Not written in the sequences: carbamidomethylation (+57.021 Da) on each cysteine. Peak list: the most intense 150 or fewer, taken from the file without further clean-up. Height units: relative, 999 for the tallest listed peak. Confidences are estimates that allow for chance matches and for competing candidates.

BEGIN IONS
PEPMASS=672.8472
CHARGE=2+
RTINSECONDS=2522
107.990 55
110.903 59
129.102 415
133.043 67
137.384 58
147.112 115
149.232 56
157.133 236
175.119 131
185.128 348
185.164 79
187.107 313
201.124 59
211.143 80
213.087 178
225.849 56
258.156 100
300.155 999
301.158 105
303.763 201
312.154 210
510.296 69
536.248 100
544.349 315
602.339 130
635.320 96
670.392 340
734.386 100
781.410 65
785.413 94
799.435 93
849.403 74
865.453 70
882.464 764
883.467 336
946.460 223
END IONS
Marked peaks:
y(4)	536.248
y(5)	635.320
y(6)	734.386
y(8)	946.460
b(2)	185.128
b(3)	300.155
y(2)-CH4SO	258.156
y(6)-CH4SO	670.392
y(7)-CH4SO	785.413
y(8)-CH4SO	882.464
a(2)	157.133
int. DVP	312.154
b(3) M+1	301.158
y(8)-CH4SO M+1	883.467
Possible peptides: {"IADVPDVVVDRM[+15.9949]": "99%"}
Modifications: oxidation on M12
Formula: C57H97N15O20S
Precursor error: +3.2 ppm
Explained intensity: 60%
Measured neutral mass: 1343.680 Da

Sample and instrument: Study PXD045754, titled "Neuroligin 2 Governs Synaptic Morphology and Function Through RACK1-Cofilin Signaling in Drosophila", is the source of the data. This sample is of Drosophila melanogaster origin. The sample: extract: affinity pull-down. Digested with trypsin. Measured on Q Exactive (HCD).